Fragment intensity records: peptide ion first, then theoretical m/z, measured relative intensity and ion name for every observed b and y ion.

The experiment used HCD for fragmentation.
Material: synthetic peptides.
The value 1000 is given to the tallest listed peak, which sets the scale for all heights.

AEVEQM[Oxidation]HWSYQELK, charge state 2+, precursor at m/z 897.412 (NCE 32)
(147.1128, 541) "y1+"
(201.0870, 1000) "b2+"
(260.1969, 788) "y2+"
(300.1554, 388) "b3+"
(389.2395, 247) "y3+"
(429.1980, 235) "b4+"
(517.2980, 200) "y4+"
(545.7695, 94) "y8++"
(557.2566, 129) "b5+"
(557.7347, 24) "b9++"
(619.2872, 59) "y9++"
(639.2664, 47) "b10++"
(680.3614, 294) "y5+"
(683.3165, 59) "y10++"
(703.2957, 141) "b11++"
(704.2920, 106) "b6+"
(747.8377, 177) "y11++"
(767.3934, 718) "y6+"
(767.8170, 82) "b12++"
(797.3719, 224) "y12++"
(841.3509, 212) "b7+"
(861.8932, 35) "y13++"
(953.4727, 765) "y7+"
(1027.4302, 235) "b8+"
(1090.5316, 706) "y8+"
(1114.4623, 188) "b9+"
(1237.5670, 200) "y9+"
(1277.5255, 118) "b10+"
(1365.6256, 71) "y10+"
(1405.5841, 94) "b11+"
(1494.6682, 106) "y11+"
(1534.6267, 177) "b12+"
(1647.7108, 47) "b13+"

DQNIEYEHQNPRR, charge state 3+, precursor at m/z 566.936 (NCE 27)
(175.1190, 40) "y1+"
(244.0928, 280) "b2+"
(358.1357, 140) "b3+"
(404.2202, 60) "y6++"
(468.7415, 40) "y7++"
(471.2198, 30) "b4+"
(550.2732, 260) "y8++"
(614.7945, 730) "y9++"
(671.3365, 390) "y10++"
(728.3580, 1000) "y11++"

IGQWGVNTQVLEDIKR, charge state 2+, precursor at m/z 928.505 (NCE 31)
(171.1128, 60) "b2+"
(175.1190, 230) "y1+"
(299.1714, 510) "b3+"
(303.2139, 100) "y2+"
(416.2980, 190) "y3+"
(485.2507, 120) "b4+"
(531.3250, 190) "y4+"
(542.2722, 120) "b5+"
(608.3383, 50) "y10++"
(641.3406, 110) "b6+"
(660.3675, 160) "y5+"
(686.3832, 160) "y12++"
(755.3835, 50) "b7+"
(773.4516, 400) "y6+"
(779.4229, 430) "y13++"
(843.4521, 80) "y14++"
(856.4312, 50) "b8+"
(871.9628, 210) "y15++"
(872.5200, 280) "y7+"
(984.4897, 30) "b9+"
(1000.5786, 280) "y8+"
(1101.6262, 380) "y9+"
(1215.6692, 1000) "y10+"
(1314.7375, 300) "y11+"
(1371.7590, 890) "y12+"
(1557.8384, 290) "y13+"

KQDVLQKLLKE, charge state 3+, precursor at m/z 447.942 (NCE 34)
(148.0604, 1000) "y1+"
(257.1608, 200) "b2+"
(276.1554, 1000) "y2+"
(315.7129, 100) "y5++"
(372.1878, 267) "b3+"
(389.2395, 400) "y3+"
(436.2842, 100) "y7++"
(471.2562, 666) "b4+"
(477.2926, 167) "b8++"
(485.8184, 67) "y8++"
(502.3235, 400) "y4+"
(533.8346, 67) "b9++"
(543.3319, 100) "y9++"
(584.3402, 400) "b5+"
(607.3611, 100) "y10++"
(630.4185, 500) "y5+"
(712.3988, 167) "b6+"
(758.4771, 167) "y6+"
(840.4938, 67) "b7+"
(871.5612, 100) "y7+"
(953.5778, 33) "b8+"

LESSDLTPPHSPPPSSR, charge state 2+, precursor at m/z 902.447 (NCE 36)
(175.1190, 60) "y1+"
(243.1339, 180) "b2+"
(262.1510, 20) "y2+"
(330.1660, 70) "b3+"
(417.1980, 20) "b4+"
(432.7198, 110) "y8++"
(446.2358, 80) "y4+"
(481.2462, 100) "y9++"
(529.7725, 500) "y10++"
(532.2249, 90) "b5+"
(543.2885, 160) "y5+"
(640.3413, 980) "y6+"
(645.3090, 10) "b6+"
(727.3734, 370) "y7+"
(728.3594, 80) "b14++"
(746.3567, 20) "b7+"
(843.4094, 10) "b8+"
(864.4323, 150) "y8+"
(961.4850, 320) "y9+"
(1058.5377, 1000) "y10+"
(1077.5211, 20) "b10+"
(1159.5854, 140) "y11+"
(1164.5531, 20) "b11+"
(1272.6696, 40) "y12+"
(1387.6964, 20) "y13+"
(1474.7285, 20) "y14+"
(1561.7605, 30) "y15+"

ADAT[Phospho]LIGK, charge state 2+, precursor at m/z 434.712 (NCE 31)
(147.1128, 240) "y1+"
(187.0713, 800) "b2+"
(204.1343, 1000) "y2+"
(258.1085, 60) "b3+"
(317.2183, 680) "y3+"
(399.1939, 20) "y7++"
(430.3024, 330) "y4+"
(439.1225, 20) "b4+"
(611.3164, 30) "y5+"
(797.3804, 180) "y7+"